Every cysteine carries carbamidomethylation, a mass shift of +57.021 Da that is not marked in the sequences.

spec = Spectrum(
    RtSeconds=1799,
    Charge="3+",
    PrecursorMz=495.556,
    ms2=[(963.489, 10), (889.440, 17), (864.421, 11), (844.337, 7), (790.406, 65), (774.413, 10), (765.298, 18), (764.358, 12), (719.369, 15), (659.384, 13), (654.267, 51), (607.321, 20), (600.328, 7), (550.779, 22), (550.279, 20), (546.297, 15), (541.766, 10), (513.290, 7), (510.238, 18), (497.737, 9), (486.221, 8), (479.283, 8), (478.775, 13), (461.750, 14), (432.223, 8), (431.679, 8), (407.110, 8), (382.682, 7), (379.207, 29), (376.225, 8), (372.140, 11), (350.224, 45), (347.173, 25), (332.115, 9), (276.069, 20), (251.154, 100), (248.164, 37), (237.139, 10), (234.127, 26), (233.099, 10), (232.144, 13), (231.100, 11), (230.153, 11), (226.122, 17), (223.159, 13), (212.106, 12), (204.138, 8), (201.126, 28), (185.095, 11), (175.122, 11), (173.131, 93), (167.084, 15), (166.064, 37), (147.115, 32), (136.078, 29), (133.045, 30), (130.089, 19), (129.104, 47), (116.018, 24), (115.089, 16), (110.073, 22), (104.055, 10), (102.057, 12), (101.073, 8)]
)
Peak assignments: no ion series assigned
Candidate: unidentified
Measured neutral mass: 1483.646 Da

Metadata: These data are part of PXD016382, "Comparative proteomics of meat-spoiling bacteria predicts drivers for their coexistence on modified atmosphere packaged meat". Recorded for this sample: material: bacterial cells; medium: meat simulation medium; time: exponential growth phase. For digestion, trypsin was used. Instrument used: Q Exactive HF-X. Fragmentation used: HCD.